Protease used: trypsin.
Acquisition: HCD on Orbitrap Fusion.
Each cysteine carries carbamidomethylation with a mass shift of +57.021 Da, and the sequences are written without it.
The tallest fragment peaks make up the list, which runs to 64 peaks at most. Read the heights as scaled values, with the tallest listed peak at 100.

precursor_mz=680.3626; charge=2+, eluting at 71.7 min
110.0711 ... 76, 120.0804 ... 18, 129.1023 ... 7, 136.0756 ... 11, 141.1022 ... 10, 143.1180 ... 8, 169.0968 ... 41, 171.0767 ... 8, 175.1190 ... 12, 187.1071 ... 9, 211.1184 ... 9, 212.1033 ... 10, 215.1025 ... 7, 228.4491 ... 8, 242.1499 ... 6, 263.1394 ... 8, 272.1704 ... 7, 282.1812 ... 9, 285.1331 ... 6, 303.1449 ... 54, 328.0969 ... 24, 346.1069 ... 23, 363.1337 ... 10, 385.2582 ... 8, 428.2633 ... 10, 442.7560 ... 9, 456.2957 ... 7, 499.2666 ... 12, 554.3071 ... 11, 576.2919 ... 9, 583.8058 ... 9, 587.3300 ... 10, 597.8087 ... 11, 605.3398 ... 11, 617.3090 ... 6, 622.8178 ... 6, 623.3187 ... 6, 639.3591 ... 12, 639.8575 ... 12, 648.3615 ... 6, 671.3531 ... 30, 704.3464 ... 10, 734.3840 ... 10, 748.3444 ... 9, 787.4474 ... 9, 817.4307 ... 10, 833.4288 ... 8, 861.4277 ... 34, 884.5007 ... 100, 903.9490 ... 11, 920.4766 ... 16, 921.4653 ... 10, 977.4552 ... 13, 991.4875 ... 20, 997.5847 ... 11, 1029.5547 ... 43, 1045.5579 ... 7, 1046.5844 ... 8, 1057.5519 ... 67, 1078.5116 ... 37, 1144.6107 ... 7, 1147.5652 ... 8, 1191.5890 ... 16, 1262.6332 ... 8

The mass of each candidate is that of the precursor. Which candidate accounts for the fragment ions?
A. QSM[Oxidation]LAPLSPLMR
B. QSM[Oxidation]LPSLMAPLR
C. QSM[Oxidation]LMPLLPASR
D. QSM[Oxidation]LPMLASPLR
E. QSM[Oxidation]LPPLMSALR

Answer: B
For the b and y ions, the match counts are 6 for A, 10 for B, 6 for C, 8 for D and 7 for E.

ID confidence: 0.99
Annotation:
- y1, 175.1190
- int. APL, 282.1812
- b3-NH3, 346.1069
- b3, 363.1337
- y3, 385.2582
- y8²⁺, 442.7560
- y4, 456.2957
- y5, 587.3300
- precursor-CH4SO²⁺, 648.3615
- precursor-H2O²⁺, 671.3531
- y7, 787.4474
- y8, 884.5007
- y9, 997.5847
- y10, 1144.6107